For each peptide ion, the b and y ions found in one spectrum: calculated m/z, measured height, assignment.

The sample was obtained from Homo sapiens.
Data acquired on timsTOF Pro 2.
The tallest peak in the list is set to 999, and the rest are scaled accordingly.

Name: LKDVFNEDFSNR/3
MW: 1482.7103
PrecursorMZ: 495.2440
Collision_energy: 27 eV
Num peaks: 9
289.162 467 y(2)
376.194 616 y(3)
456.282 377 b(4)
523.262 999 y(4)
603.350 646 b(5)
638.289 428 y(5)
717.393 371 b(6)
767.332 320 y(6)
961.463 197 b(8)

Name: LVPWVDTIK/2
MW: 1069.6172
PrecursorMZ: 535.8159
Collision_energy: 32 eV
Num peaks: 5
361.245 999 y(3)
476.271 770 y(4)
575.340 193 y(5)
761.419 463 y(6)
858.472 531 y(7)

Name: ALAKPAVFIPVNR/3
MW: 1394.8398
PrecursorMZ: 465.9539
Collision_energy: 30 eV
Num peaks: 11
388.230 740 y(3)
458.274 343 y(8)++
485.283 999 y(4)
506.801 621 y(9)++
552.350 362 b(6)
554.350 430 b(11)++
598.367 540 y(5)
651.419 747 b(7)
745.436 407 y(6)
798.487 453 b(8)
915.541 378 y(8)

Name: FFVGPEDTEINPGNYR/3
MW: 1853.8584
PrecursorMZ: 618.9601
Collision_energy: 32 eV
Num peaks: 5
509.247 721 y(4)
606.299 999 y(5)
677.329 424 b(6)
720.342 449 y(6)
833.426 696 y(7)

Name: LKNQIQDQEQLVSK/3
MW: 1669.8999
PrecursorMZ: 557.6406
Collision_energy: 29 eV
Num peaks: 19
234.145 503 y(2)
333.213 230 y(3)
352.203 298 y(6)++
363.219 408 b(6)++
420.732 582 b(7)++
446.297 433 y(4)
484.288 999 b(4)
484.762 582 b(8)++
537.775 470 y(9)++
574.356 286 y(5)
597.372 405 b(5)
669.854 317 b(11)++
703.398 289 y(6)
715.368 270 y(12)++
762.904 247 b(13)++
831.457 214 y(7)
840.457 259 b(7)
946.484 363 y(8)
1074.543 226 y(9)

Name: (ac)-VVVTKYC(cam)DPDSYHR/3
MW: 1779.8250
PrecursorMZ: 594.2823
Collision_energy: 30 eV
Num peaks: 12
312.178 401 y(2)
387.680 533 y(6)++
445.194 651 y(7)++
475.241 657 y(3)
562.273 333 y(4)
569.366 259 b(5)
606.741 589 y(9)++
677.300 239 y(5)
774.353 999 y(6)
889.380 298 y(7)
1049.411 389 y(8)
1212.474 300 y(9)

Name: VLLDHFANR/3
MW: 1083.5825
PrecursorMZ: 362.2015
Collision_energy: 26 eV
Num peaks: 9
322.667 554 y(5)++
360.199 391 y(3)
380.180 497 y(6)++
436.722 300 y(7)++
493.264 331 y(8)++
507.267 999 y(4)
644.326 274 y(5)
759.353 274 y(6)
872.437 380 y(7)

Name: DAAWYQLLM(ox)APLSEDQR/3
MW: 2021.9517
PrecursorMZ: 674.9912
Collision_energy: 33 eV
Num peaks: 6
303.178 582 y(2)
422.712 699 y(7)++
634.279 993 y(5)
747.363 546 y(6)
844.416 999 y(7)
915.453 494 y(8)

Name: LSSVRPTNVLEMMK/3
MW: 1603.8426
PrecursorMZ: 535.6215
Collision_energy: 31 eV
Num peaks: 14
278.153 785 y(2)
409.194 585 y(3)
538.236 265 y(4)
651.320 525 y(5)
659.354 859 y(11)++
664.356 706 b(12)++
702.871 855 y(12)++
729.876 846 b(13)++
746.387 999 y(13)++
750.389 697 y(6)
855.468 743 b(8)
864.432 404 y(7)
954.537 339 b(9)
1062.532 511 y(9)

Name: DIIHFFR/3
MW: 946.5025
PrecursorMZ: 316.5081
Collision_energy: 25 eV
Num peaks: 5
303.661 999 y(4)++
322.187 938 y(2)
469.256 616 y(3)
606.315 488 y(4)
719.399 666 y(5)